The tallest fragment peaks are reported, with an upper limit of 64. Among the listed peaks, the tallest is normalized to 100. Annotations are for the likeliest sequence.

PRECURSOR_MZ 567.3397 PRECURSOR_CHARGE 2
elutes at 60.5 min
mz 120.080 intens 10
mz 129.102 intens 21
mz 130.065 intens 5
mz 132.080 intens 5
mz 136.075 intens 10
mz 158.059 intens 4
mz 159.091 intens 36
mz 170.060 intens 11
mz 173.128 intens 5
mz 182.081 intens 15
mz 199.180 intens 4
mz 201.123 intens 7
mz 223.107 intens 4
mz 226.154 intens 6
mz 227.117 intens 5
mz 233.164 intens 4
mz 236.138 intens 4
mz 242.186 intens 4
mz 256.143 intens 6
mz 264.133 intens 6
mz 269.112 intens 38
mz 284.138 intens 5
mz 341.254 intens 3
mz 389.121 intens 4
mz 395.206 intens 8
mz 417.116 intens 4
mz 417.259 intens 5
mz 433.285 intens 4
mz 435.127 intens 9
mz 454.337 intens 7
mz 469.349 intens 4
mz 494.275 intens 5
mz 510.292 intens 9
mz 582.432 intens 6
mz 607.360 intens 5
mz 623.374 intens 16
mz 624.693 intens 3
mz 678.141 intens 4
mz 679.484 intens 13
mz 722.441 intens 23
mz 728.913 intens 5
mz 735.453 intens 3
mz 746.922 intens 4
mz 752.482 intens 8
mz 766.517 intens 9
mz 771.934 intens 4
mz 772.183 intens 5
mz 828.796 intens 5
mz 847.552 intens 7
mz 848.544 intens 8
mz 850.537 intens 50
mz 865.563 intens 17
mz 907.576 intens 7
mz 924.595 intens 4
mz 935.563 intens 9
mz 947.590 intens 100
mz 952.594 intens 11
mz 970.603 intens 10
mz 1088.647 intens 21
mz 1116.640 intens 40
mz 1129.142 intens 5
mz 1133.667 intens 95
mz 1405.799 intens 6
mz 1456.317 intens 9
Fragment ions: 947.590 y8+; 1133.667 p+; 850.537 y7+; 269.112 y2+; 159.091 imm. W; 722.441 y6+; 865.563 b7+; 623.374 y5+; 182.081 y1+; 679.484 internal-PKVLKI; 952.594 b8+; 136.075 imm. Y; 935.563 b8-NH3+; 510.292 y4+; 848.544 b7-NH3+; 752.482 b6+; 395.206 b3-NH3+; 847.552 b7-H2O+; 454.337 internal-VLKI; 201.123 internal-IS; 226.154 internal-PK; 256.143 a2+; 607.360 b5-NH3+; 494.275 b4-NH3+; 173.128 internal-IS-CO; 417.259 y7-NH3++; 284.138 b2+; 242.186 internal-LK; 433.285 b7++; 469.349 internal-KVLK; 924.595 a8+; 735.453 b6-NH3+; 341.254 internal-KVL
Best match: WPKVLKISY
Est. probability: 0.99
Modified residues: none; Chemical formula: C57H88N12O12; Theoretical neutral mass: 1132.6645 Da; Matched intensity: 69%; Cleavages seen: 8 of 8; Measured neutral mass: 1132.665 Da; Stretches of unproven order: none

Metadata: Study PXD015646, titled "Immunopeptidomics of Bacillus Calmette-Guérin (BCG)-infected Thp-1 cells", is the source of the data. Sample details: organism: Homo sapiens infected with Mycobacterium bovis BCG; strain: THP-1; material: macrophage-like cells (PMA-differentiated); treatment: infection with BCG-GFP; extract: HLA class I-bound peptides (W6/32 immunoprecipitation); fraction: pooled odd HPLC fractions. Digestion protocol: none (no protease). Source instrument: Orbitrap Fusion Lumos.